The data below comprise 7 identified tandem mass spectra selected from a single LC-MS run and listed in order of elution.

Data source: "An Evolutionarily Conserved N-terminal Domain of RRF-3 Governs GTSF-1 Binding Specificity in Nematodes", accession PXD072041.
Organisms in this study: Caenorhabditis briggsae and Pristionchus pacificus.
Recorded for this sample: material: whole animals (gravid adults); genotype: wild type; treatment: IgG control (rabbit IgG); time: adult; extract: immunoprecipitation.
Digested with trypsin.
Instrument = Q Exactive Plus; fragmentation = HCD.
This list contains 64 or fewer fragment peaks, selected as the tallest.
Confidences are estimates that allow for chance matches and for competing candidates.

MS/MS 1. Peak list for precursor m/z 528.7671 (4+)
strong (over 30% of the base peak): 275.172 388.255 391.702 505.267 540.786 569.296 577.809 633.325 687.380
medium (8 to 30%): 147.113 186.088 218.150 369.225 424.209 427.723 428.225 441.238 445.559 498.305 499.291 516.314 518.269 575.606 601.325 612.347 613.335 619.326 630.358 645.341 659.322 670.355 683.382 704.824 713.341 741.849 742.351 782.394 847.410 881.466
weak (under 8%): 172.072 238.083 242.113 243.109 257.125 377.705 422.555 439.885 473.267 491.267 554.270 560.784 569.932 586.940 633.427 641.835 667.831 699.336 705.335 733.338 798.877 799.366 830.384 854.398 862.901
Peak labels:
m/z 147.113: y1+ +K
m/z 218.150: y2+ +A
m/z 275.172: y3+ +G
m/z 388.255: y4+ +I
m/z 516.314: y5+ +Q
m/z 630.358: y6+ +N
m/z 687.380: y7+ +G
m/z 847.410: y8+ +C(cam)
m/z 424.209: y8++
m/z 645.341: b5+
m/z 782.394: b6+ +H
m/z 391.702: b6++
m/z 881.466: b7+ +V
m/z 441.238: b7++
m/z 505.267: b8++ +Q
m/z 540.786: b9++ +A
m/z 569.296: b10++ +G
m/z 633.325: b11++ +Q
m/z 422.555: b11+++
m/z 713.341: b12++ +C(cam)
m/z 741.849: b13++ +G
m/z 798.877: b14++ +N
m/z 862.901: b15++ +Q
m/z 575.606: b15+++
m/z 499.291: y5-NH3+
m/z 613.335: y6-NH3+
m/z 670.355: y7-NH3+
m/z 830.384: y8-NH3+
m/z 560.784: b10-NH3++
m/z 704.824: b12-NH3++
m/z 733.338: b13-NH3++
m/z 172.072: GN internal
m/z 186.088: GQ internal
m/z 243.109: NQ internal
m/z 257.125: QAG internal
m/z 498.305: REIV internal
m/z 742.351: b13++ 13C
ID: M(ox)REIVHVQAGQC(cam)GNQIGAK
Estimated confidence: 0.99

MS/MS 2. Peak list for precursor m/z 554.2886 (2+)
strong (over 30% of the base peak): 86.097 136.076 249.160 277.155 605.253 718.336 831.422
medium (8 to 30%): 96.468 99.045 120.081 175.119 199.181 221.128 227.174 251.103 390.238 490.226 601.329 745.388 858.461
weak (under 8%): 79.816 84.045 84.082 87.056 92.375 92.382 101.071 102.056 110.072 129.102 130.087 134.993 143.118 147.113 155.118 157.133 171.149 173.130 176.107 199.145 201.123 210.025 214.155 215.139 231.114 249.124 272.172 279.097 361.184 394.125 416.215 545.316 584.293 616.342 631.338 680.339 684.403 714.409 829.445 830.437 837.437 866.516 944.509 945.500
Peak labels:
m/z 175.119: y1+ +R
m/z 361.184: y3+ +AD
m/z 490.226: y4+ +E
m/z 605.253: y5+ +D
m/z 718.336: y6+ +L
m/z 831.422: y7+ +I
m/z 416.215: y7++
m/z 944.509: y8+ +L
m/z 277.155: b2+ +YL
m/z 390.238: b3+ +I
m/z 249.160: a2+
m/z 199.181: LI-CO internal
m/z 227.174: LI internal
m/z 84.045: E-H2O immonium
m/z 86.097: L/I immonium
m/z 102.056: E immonium
m/z 136.076: Y immonium
ID: YLILDEADR
Estimated confidence: 0.99

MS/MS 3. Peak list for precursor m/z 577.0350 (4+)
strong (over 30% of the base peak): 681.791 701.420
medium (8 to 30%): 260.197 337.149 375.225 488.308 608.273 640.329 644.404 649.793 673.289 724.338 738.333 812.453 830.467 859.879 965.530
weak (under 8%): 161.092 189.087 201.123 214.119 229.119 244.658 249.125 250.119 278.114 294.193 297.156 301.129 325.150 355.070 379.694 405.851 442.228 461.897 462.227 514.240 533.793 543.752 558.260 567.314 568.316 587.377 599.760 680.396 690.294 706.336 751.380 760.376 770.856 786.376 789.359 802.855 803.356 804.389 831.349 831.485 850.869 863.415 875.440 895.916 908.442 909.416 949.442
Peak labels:
m/z 260.197: y2+ +LK
m/z 375.225: y3+ +D
m/z 488.308: y4+ +I
m/z 244.658: y4++
m/z 587.377: y5+ +V
m/z 294.193: y5++
m/z 644.404: y6+ +G
m/z 701.420: y7+ +G
m/z 830.467: y8+ +E
m/z 760.376: y13++
m/z 558.260: b5+
m/z 673.289: b6+ +D
m/z 337.149: b6++
m/z 786.376: b7+ +L
m/z 949.442: b8+ +Y
m/z 543.752: b9++ +H
m/z 608.273: b10++ +E
m/z 405.851: b10+++
m/z 681.791: b11++ +M(ox)
m/z 738.333: b12++ +I
m/z 802.855: b13++ +E
m/z 859.879: b15++ +GG
m/z 909.416: b16++ +V
m/z 812.453: y8-H2O+
m/z 599.760: b10-NH3++
m/z 850.869: b15-H2O++
m/z 201.123: DL-CO internal
m/z 214.119: GGV internal
m/z 229.119: DL internal
m/z 301.129: YH internal
m/z 803.356: b13++ 13C
ID: TREGNDLYHEM(ox)IEGGVIDLK
Estimated confidence: 0.99

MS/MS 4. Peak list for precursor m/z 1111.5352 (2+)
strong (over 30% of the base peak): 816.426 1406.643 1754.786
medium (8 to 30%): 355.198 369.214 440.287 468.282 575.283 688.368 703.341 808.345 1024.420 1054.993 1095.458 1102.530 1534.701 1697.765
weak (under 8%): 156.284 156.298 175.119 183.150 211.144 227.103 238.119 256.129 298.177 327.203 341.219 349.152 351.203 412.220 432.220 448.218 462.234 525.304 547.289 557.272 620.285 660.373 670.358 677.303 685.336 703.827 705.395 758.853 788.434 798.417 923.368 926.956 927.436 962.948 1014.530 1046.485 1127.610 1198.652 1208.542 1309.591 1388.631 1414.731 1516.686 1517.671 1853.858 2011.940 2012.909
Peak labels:
m/z 175.119: y1+ +R
m/z 432.220: y3+ +QE
m/z 620.285: y5+ +GM
m/z 677.303: y6+ +G
m/z 808.345: y7+ +M
m/z 923.368: y8+ +D
m/z 1024.420: y9+ +T
m/z 1095.458: y10+ +A
m/z 1208.542: y11+ +L
m/z 1309.591: y12+ +T
m/z 1406.643: y13+ +P
m/z 703.827: y13++
m/z 1534.701: y14+ +Q
m/z 1697.765: y15+ +Y
m/z 1754.786: y16+ +G
m/z 1853.858: y17+ +V
m/z 927.436: y17++
m/z 962.948: y18++ +A
m/z 2011.940: y19+ +S
m/z 1054.993: y20++ +P
m/z 211.144: b2+ +IP
m/z 298.177: b3+ +S
m/z 369.214: b4+ +A
m/z 468.282: b5+ +V
m/z 525.304: b6+ +G
m/z 688.368: b7+ +Y
m/z 816.426: b8+ +Q
m/z 1014.530: b10+ +PT
m/z 1127.610: b11+ +L
m/z 1198.652: b12+ +A
m/z 1414.731: b14+ +TD
m/z 1388.631: y13-H2O+
m/z 1516.686: y14-H2O+
m/z 1517.671: y14-NH3+
m/z 758.853: y14-H2O++
m/z 1046.485: y20-NH3++
m/z 351.203: b4-H2O+
m/z 670.358: b7-H2O+
m/z 798.417: b8-H2O+
m/z 183.150: a2+
m/z 341.219: a4+
m/z 440.287: a5+
m/z 660.373: a7+
m/z 788.434: a8+
m/z 1102.530: precursor-H2O++
m/z 238.119: PSA-H2O internal
m/z 256.129: PSA internal
m/z 349.152: GYQ internal
m/z 355.198: PSAV internal
m/z 412.220: PSAVG internal
m/z 448.218: VGYQ internal
m/z 575.283: PSAVGY internal
ID: IPSAVGYQPTLATDMGGMQER
Estimated confidence: 0.99

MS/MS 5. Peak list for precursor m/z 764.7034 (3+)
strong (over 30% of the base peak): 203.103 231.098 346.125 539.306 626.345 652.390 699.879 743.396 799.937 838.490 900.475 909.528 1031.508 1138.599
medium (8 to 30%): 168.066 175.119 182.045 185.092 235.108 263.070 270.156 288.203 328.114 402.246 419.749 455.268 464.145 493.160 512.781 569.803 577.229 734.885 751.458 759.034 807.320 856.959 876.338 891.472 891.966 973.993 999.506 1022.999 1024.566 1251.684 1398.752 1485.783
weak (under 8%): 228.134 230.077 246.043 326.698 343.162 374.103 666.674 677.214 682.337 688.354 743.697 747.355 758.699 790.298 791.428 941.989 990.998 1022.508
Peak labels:
m/z 175.119: y1+ +R
m/z 288.203: y2+ +L
m/z 402.246: y3+ +N
m/z 539.306: y4+ +H
m/z 270.156: y4++
m/z 652.390: y5+ +L
m/z 326.698: y5++
m/z 751.458: y6+ +V
m/z 838.490: y7+ +S
m/z 419.749: y7++
m/z 909.528: y8+ +A
m/z 455.268: y8++
m/z 512.781: y9++ +D
m/z 1138.599: y10+ +N
m/z 569.803: y10++
m/z 1251.684: y11+ +L
m/z 626.345: y11++
m/z 1398.752: y12+ +F
m/z 699.879: y12++
m/z 1485.783: y13+ +S
m/z 743.396: y13++
m/z 799.937: y14++ +L
m/z 856.959: y15++ +N
m/z 900.475: y16++ +S
m/z 973.993: y17++ +M(ox)
m/z 1031.508: y18++ +D
m/z 231.098: b2+ +TE
m/z 346.125: b3+ +D
m/z 493.160: b4+ +M(ox)
m/z 807.320: b7+ +SNL
m/z 734.885: y13-NH3++
m/z 791.428: y14-NH3++
m/z 891.472: y16-H2O++
m/z 891.966: y16-NH3++
m/z 941.989: y17-CH4SO++
m/z 999.506: y18-CH4SO++
m/z 1022.508: y18-H2O++
m/z 1022.999: y18-NH3++
m/z 328.114: b3-H2O+
m/z 677.214: b6-NH3+
m/z 790.298: b7-NH3+
m/z 876.338: b8-H2O+
m/z 203.103: a2+
m/z 758.699: precursor-H2O+++
m/z 759.034: precursor-NH3+++
m/z 228.134: NL internal
m/z 230.077: ND internal
m/z 235.108: SF internal
m/z 263.070: DM(ox) internal
m/z 343.162: LND internal
m/z 464.145: DM(ox)SN internal
ID: TEDM(ox)SNLSFLNDASVLHNLR
Estimated confidence: 0.99

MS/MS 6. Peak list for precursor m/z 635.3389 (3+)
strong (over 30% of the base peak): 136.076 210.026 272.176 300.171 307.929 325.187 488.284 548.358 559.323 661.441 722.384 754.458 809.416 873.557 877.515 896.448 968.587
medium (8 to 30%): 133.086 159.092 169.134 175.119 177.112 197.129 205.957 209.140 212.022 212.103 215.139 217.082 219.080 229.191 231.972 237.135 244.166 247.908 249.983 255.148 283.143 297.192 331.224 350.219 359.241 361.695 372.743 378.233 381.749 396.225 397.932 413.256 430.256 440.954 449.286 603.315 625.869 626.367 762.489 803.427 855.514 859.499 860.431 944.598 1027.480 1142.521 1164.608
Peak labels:
m/z 175.119: y1+ +R
m/z 359.241: y3+ +AL
m/z 488.284: y4+ +E
m/z 559.323: y5+ +A
m/z 722.384: y6+ +Y
m/z 361.695: y6++
m/z 809.416: y7+ +S
m/z 896.448: y8+ +S
m/z 1027.480: y9+ +M
m/z 1142.521: y10+ +D
m/z 237.135: b2+ +HV
m/z 350.219: b3+ +L
m/z 449.286: b4+ +V
m/z 548.358: b5+ +V
m/z 661.441: b6+ +L
m/z 331.224: b6++
m/z 762.489: b7+ +T
m/z 381.749: b7++
m/z 877.515: b8+ +D
m/z 372.743: b7-H2O++
m/z 859.499: b8-H2O+
m/z 430.256: b8-H2O++
m/z 1164.608: b11-H2O+
m/z 209.140: a2+
m/z 197.129: LT-H2O internal
m/z 215.139: LT internal
m/z 217.082: TD internal
m/z 219.080: MS internal
m/z 136.076: Y immonium
ID: HVLVVLTDMSSYAEALR
Estimated confidence: 0.99

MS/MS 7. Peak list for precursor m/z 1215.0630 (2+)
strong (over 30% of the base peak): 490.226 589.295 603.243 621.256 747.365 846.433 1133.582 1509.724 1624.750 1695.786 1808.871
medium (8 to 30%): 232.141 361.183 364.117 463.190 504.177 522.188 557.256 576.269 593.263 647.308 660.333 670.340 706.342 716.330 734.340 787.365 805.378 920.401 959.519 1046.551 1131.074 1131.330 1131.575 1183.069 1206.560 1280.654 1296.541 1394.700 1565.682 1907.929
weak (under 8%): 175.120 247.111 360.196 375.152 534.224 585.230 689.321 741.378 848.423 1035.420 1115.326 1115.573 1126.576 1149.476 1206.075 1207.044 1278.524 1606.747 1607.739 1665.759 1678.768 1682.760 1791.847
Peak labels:
m/z 175.120: y1+ +R
m/z 232.141: y2+ +G
m/z 361.183: y3+ +E
m/z 490.226: y4+ +E
m/z 589.295: y5+ +V
m/z 660.333: y6+ +A
m/z 747.365: y7+ +S
m/z 846.433: y8+ +V
m/z 959.519: y9+ +I
m/z 1046.551: y10+ +S
m/z 1133.582: y11+ +S
m/z 1280.654: y12+ +F
m/z 1394.700: y13+ +N
m/z 1509.724: y14+ +D
m/z 1624.750: y15+ +D
m/z 1695.786: y16+ +A
m/z 1808.871: y17+ +L
m/z 1907.929: y18+ +V
m/z 375.152: b4+
m/z 522.188: b5+ +M(ox)
m/z 621.256: b6+ +V
m/z 734.340: b7+ +L
m/z 805.378: b8+ +A
m/z 920.401: b9+ +D
m/z 1149.476: b11+ +DN
m/z 1296.541: b12+ +F
m/z 1682.760: b16+
m/z 1115.573: y11-H2O+
m/z 1606.747: y15-H2O+
m/z 1678.768: y16-NH3+
m/z 1791.847: y17-NH3+
m/z 504.177: b5-H2O+
m/z 557.256: b6-CH4SO+
m/z 603.243: b6-H2O+
m/z 670.340: b7-CH4SO+
m/z 716.330: b7-H2O+
m/z 741.378: b8-CH4SO+
m/z 787.365: b8-H2O+
m/z 1278.524: b12-H2O+
m/z 1565.682: b15-H2O+
m/z 593.263: a6+
m/z 706.342: a7+
m/z 1183.069: precursor-CH4SO++
m/z 1206.560: precursor-NH3++
m/z 247.111: M(ox)V internal
m/z 360.196: M(ox)VL internal
m/z 364.117: SEM(ox) internal
m/z 463.190: SEM(ox)V internal
m/z 1607.739: y15-H2O+ 13C
ID: SASEM(ox)VLADDNFSSIVSAVEEGR
Estimated confidence: 0.99